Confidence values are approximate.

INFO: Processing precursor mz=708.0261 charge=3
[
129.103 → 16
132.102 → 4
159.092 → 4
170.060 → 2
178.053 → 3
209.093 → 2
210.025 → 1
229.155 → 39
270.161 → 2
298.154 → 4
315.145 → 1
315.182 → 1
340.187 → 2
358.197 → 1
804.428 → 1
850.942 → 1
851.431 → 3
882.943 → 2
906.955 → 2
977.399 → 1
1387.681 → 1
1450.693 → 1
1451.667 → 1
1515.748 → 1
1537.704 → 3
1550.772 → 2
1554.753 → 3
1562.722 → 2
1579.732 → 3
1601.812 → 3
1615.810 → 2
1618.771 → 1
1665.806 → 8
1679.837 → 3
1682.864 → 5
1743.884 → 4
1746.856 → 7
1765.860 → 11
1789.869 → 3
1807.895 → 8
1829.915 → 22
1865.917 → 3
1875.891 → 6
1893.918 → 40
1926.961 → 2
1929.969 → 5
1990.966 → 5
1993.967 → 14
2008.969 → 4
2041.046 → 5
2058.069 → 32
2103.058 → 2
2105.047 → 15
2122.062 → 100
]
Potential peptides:
1. KWQEEM[Oxidation]ELYRQKVEPL (prob. 0.99)
PTMs: oxidation on M6; Chemical formula: C95H148N24O29S; Calculated mass: 2121.0565 Da; Share of listed intensity explained: 71%; Bonds covered: 10 of 15; Protein's organism: Homo sapiens; Observed mass: 2121.056 Da
Labelled peaks: 132.102: y1 +L, 229.155: y2 +P, 358.197: y3 +E, 1550.772: y12, 1679.837: y13 +E, 1807.895: y14 +Q, 1993.967: y15 +W, 315.182: b2 +KW, 977.399: b7, 1537.704: b11, 1665.806: b12 +K, 882.943: b13^2 +V, 1893.918: b14 +E, 1990.966: b15 +P, 340.187: y3-18, 1743.884: y14-64, 1789.869: y14-18, 1929.969: y15-64, 298.154: b2-17, 1601.812: b12-64, 1746.856: b13-18, 1829.915: b14-64, 1875.891: b14-18, 1926.961: b15-64, 1865.917: a14, 2122.062: prec, 159.092: W immonium

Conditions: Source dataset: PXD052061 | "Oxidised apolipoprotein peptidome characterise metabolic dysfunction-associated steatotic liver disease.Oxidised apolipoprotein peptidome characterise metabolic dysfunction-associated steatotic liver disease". Derived from Homo sapiens. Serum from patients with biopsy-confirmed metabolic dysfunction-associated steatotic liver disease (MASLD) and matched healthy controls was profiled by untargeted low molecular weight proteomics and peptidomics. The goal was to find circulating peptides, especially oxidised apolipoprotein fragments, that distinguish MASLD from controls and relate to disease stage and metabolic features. Recorded for this sample: material: serum. Prep note: protease digestion skipped. Instrument: Q Exactive.